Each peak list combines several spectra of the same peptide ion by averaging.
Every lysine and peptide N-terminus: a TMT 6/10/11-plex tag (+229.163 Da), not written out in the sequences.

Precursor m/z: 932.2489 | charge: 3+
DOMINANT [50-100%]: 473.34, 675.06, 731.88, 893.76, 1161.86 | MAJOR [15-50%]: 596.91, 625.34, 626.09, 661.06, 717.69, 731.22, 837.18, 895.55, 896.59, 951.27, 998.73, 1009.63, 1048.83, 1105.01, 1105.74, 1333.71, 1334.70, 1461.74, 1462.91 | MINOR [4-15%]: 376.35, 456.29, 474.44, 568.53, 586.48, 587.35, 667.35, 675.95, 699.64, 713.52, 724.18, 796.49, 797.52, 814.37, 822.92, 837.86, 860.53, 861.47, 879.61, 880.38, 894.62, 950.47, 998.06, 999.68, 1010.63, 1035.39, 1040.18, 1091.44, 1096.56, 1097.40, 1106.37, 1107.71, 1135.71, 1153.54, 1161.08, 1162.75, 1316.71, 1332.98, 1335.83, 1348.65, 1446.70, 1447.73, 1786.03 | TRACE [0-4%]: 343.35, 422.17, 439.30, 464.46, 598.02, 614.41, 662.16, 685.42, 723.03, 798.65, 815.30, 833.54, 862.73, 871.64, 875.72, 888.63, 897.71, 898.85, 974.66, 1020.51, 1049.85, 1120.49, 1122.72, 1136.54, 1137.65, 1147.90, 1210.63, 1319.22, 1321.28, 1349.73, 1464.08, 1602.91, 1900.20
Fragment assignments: {"343.35": "b1", "376.35": "y1", "473.34": "y2", "474.44": "y2 13C", "568.53": "b9²⁺", "586.48": "y3", "587.35": "y3 13C", "596.91": "b10²⁺", "614.41": "b4", "625.34": "b11²⁺", "661.06": "y17³⁺", "667.35": "y10²⁺", "675.06": "b12²⁺", "699.64": "y4", "713.52": "b5", "724.18": "y11²⁺", "731.88": "b13²⁺", "796.49": "b6-H2O", "797.52": "b6-H2O 13C", "814.37": "b6", "815.30": "b6 13C", "837.18": "b15²⁺", "893.76": "b16²⁺", "895.55": "y6", "896.59": "y6 13C", "950.47": "b17²⁺", "998.73": "b8", "999.68": "b8 13C", "1009.63": "y7", "1010.63": "y7 13C", "1048.83": "b19²⁺", "1105.01": "b20²⁺", "1122.72": "y8", "1135.71": "b9", "1136.54": "b9 13C", "1161.86": "b21²⁺", "1333.71": "y10", "1334.70": "y10 13C", "1348.65": "b12", "1349.73": "b12 13C", "1461.74": "b13", "1462.91": "b13 13C", "1602.91": "y13", "1786.03": "b16", "1900.20": "b17"}
Possible sequences: {"LLTGVTIAHGGVLPNINPVLLPK": "near certain"}
Modifications: only the fixed ones
Calculated mass: 2793.7250 Da
Cleavages seen: 17 of 22
Order taken from the database: L2-G4, I7-A8, P14-N15, P18-V19

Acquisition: Sample: Zea mays. Fragmentation technique: CID. MS2 resolution: low (0.5 m/z tolerance).